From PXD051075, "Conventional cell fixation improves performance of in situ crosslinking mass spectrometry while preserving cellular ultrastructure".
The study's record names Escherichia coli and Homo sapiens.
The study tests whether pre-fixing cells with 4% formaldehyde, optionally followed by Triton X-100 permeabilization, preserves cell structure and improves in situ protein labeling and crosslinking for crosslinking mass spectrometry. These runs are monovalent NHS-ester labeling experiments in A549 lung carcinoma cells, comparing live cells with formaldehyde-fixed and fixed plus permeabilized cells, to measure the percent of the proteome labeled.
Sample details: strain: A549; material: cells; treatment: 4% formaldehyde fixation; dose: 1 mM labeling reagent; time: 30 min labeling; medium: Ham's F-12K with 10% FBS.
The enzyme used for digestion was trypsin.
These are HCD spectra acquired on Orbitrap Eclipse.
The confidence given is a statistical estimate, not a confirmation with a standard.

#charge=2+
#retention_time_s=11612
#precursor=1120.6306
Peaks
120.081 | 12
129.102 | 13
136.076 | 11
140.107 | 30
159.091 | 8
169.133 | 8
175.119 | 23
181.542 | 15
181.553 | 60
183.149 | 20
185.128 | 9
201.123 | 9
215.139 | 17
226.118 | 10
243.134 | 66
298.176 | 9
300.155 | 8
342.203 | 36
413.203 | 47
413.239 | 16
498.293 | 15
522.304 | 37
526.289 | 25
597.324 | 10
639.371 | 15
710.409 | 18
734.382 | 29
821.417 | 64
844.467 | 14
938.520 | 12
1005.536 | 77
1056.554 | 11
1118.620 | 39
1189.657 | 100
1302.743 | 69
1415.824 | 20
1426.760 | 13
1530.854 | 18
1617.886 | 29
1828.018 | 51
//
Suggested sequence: LEVAPISDIIAIK(+56.03)SPDTFVR - good
PTMs: propionylation on K13; Calculated monoisotopic mass: 2239.2464 Da; Precursor mass error: +0.1 ppm; Share of listed intensity explained: 78%; Bonds covered: 14 of 19; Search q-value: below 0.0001; From protein: Electron transfer flavoprotein subunit alpha, mitochondrial (ETFA, P13804); Taxon: Homo sapiens; Measured neutral mass: 2239.247 Da
Interpreted peaks: 175.12 [y1 +R], 522.30 [y4 +TFV], 734.38 [y6 +PD], 821.42 [y7 +S], 1005.54 [y8 +K(+56.03)], 1118.62 [y9 +I], 1189.66 [y10 +A], 1302.74 [y11 +I], 1415.82 [y12 +I], 1530.85 [y13 +D], 1617.89 [y14 +S], 1828.02 [y16 +PI], 243.13 [b2 +LE], 342.20 [b3 +V], 413.24 [b4 +A], 710.41 [b7 +PIS], 938.52 [b9 +DI], 215.14 [a2], 185.13 [IA internal], 201.12 [IS internal], 298.18 [PIS internal], 300.16 [EVA internal], 413.20 [PISD internal], 526.29 [PISDI internal], 639.37 [PISDII internal], 120.08 [Imm-F]